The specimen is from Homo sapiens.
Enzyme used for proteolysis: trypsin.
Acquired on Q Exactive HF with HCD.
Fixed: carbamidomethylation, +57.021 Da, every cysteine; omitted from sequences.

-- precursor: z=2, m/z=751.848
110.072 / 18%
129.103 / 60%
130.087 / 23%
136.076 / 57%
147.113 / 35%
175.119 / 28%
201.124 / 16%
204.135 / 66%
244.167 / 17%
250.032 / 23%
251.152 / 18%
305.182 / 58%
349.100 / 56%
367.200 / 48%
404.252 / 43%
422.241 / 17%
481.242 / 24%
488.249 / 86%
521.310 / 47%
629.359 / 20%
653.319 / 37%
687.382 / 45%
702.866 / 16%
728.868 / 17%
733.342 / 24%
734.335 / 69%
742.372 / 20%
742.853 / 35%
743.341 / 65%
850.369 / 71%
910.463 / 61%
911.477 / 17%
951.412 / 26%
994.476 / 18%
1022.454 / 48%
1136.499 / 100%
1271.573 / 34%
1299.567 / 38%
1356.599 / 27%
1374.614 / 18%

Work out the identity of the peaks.
147.113  y1
204.135  y2
367.200  y3
481.242  y4
653.319  y6
850.369  b7
951.412  b8
1022.454  b9
1136.499  b10
1299.567  b11
1356.599  b12
129.103  y1-H2O
130.087  y1-NH3
1271.573  a11
742.853  prec-H2O^2
743.341  prec-NH3^2
136.076  immonium Y

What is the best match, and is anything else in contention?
{"YREQASDTANYGK": 0.99}

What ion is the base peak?
At m/z 1136.499: b10, corresponding to the first 10 residues (YREQASDTAN), charge 1+.

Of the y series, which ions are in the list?
y1, y2, y3, y4 and y6.